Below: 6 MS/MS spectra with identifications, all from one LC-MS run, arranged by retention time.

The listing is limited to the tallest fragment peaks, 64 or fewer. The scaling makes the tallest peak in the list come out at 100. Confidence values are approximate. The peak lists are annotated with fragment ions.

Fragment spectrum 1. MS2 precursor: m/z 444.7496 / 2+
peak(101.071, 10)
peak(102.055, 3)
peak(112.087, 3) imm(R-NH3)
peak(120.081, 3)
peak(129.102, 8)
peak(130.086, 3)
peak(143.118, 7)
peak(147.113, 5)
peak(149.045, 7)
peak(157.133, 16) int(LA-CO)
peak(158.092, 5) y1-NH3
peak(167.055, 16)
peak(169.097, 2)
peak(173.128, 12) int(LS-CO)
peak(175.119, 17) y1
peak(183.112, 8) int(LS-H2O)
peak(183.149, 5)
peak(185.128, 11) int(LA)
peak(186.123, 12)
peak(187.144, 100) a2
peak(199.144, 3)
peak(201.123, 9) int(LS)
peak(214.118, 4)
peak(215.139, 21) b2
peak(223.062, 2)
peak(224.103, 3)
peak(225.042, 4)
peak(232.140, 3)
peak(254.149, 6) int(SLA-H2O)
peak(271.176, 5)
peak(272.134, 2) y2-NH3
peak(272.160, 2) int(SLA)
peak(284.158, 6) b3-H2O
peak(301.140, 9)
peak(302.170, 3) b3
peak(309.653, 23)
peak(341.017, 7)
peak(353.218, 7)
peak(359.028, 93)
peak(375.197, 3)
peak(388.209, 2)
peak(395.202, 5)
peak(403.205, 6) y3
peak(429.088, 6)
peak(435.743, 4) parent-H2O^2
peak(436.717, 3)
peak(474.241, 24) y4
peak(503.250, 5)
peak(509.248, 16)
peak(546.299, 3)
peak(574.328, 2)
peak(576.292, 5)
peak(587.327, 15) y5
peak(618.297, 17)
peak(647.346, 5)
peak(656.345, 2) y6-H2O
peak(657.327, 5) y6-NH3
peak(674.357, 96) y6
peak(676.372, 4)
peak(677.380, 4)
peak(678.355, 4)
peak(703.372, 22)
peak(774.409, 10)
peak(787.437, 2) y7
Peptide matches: {"TLSLANNR": "99%"}
Molecular formula: C36H65N13O13
Order taken from the database: none

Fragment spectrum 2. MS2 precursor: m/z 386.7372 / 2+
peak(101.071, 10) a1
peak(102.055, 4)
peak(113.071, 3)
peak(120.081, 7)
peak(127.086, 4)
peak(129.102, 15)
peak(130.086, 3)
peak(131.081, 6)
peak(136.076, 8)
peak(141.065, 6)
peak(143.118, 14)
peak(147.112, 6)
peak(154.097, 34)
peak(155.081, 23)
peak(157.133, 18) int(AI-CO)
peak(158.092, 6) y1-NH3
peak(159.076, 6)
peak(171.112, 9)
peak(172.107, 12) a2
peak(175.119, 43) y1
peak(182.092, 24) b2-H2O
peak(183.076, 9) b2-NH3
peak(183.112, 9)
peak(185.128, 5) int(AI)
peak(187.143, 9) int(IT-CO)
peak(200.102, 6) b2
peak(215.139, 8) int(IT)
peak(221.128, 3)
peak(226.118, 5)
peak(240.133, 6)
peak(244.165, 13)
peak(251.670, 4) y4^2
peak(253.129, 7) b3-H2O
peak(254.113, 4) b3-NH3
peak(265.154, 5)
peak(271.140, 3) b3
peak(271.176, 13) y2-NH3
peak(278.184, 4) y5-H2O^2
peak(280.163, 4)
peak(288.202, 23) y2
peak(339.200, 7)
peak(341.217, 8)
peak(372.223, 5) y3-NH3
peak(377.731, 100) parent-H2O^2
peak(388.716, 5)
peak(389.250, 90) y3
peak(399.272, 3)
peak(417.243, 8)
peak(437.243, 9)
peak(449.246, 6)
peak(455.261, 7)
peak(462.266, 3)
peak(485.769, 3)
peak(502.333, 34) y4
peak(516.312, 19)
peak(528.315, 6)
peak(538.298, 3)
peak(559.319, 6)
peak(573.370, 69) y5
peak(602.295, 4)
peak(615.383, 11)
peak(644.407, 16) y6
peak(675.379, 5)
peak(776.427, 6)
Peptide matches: {"QAAITLR": "99%"}
Molecular formula: C33H61N11O10
Order taken from the database: none

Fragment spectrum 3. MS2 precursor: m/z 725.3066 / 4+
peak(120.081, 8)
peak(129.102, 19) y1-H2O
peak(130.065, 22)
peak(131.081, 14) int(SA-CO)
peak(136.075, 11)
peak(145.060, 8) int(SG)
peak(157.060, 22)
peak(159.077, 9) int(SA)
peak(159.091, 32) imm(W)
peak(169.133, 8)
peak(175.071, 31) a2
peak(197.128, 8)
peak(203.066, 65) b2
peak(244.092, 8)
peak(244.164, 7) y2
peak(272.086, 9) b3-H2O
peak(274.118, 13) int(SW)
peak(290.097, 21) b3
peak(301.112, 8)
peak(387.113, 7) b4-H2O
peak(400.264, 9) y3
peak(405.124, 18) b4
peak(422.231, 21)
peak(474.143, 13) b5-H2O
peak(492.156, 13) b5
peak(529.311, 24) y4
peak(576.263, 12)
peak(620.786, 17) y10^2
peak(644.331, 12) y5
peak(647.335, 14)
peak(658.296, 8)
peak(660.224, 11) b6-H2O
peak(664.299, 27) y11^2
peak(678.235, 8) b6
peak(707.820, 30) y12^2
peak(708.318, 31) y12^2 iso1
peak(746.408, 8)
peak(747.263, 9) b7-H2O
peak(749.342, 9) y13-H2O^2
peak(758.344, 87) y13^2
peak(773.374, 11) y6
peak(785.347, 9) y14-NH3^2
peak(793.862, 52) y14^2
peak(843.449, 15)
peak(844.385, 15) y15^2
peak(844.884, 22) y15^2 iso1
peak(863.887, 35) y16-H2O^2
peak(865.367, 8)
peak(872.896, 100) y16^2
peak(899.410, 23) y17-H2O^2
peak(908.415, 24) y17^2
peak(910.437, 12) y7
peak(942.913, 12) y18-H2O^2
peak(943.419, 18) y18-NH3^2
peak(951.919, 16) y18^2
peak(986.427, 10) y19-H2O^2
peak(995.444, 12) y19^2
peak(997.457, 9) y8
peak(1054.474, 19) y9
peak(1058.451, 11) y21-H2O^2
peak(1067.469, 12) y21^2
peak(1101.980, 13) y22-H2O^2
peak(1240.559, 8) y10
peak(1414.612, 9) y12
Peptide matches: {"SDSDSWSGSSSAGTATSSWGSHEDERPK": "99%"}
Molecular formula: C117H172N36O51
Order taken from the database: S1-D2, G8-S9, P27-K28

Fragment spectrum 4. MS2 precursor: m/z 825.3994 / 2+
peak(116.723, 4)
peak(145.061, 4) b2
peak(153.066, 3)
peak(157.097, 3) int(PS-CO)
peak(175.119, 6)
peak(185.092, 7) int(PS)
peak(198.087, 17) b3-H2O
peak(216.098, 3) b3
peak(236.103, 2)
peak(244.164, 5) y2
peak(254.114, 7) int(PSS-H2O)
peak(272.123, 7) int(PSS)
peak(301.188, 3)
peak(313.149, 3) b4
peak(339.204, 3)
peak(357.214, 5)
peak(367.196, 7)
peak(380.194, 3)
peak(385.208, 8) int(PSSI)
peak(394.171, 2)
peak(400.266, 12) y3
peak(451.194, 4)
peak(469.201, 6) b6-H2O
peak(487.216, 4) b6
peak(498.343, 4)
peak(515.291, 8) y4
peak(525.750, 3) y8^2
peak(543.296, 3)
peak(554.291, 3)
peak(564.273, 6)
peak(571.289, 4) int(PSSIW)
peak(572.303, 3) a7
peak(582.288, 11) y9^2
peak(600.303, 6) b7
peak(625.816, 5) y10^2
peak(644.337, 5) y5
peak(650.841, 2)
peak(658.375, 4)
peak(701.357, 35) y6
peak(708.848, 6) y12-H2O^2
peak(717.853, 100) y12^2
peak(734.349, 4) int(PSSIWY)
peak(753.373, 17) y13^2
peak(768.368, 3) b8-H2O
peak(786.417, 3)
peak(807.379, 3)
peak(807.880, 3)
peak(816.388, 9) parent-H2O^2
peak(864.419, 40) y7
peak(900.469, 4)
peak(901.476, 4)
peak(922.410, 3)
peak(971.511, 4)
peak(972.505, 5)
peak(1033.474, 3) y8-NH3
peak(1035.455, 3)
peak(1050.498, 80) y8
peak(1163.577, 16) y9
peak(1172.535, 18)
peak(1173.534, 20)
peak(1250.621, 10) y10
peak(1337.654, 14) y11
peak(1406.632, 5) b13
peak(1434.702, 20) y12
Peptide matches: {"GSAPSSIWYGEDRPK": "99%"}
Molecular formula: C73H108N20O24
Order taken from the database: G1-S2, P14-K15

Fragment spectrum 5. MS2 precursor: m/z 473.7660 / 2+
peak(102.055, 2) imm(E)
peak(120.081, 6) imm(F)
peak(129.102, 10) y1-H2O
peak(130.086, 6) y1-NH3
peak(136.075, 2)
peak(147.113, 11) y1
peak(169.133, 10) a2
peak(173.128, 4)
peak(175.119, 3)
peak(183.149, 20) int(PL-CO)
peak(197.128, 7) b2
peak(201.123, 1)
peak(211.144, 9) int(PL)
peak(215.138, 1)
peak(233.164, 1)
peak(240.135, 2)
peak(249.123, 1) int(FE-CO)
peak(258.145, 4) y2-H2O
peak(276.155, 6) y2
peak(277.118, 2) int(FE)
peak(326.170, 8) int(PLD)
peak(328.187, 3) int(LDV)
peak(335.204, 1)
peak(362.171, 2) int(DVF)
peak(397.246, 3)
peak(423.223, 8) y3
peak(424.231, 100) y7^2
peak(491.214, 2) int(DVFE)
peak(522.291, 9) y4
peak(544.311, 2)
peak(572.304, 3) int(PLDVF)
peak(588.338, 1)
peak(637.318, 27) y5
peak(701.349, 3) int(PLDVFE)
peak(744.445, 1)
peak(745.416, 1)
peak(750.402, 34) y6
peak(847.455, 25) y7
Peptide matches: {"VPLDVFEK": "99%"}
Molecular formula: C45H71N9O13
Order taken from the database: none

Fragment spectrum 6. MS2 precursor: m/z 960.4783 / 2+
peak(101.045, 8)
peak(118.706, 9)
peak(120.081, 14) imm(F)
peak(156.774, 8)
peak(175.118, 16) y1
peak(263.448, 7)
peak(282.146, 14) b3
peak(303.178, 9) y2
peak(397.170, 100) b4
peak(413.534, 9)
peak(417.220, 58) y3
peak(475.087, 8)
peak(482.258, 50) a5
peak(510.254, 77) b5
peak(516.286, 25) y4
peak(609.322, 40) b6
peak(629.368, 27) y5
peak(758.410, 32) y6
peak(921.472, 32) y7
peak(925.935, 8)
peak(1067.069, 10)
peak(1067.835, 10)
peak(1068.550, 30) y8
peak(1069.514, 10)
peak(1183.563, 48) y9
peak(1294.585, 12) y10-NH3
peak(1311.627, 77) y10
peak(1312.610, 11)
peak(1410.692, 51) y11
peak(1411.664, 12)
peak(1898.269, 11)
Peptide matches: {"[-17.0265]-QAVDIVQDFYELVNQR": "99%"}
Molecular formula: C86H130N22O28
Order taken from the database: Q1-V3

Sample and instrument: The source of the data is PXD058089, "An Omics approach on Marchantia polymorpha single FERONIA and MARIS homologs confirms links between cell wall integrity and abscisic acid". Derived from Marchantia polymorpha. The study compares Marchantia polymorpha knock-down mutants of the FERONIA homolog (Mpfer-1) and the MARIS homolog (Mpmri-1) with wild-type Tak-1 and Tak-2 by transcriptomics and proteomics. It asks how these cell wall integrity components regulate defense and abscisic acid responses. Recorded for this sample: run type: fraction series; material: thallus with rhizoids; pooled conditions: Tak-1, Tak-2, Mpfer-1, Mpmri-1; extract: strong cation exchange fractionation; fraction: SCX fraction 7. Enzyme: trypsin. Setup: Q Exactive Plus, HCD.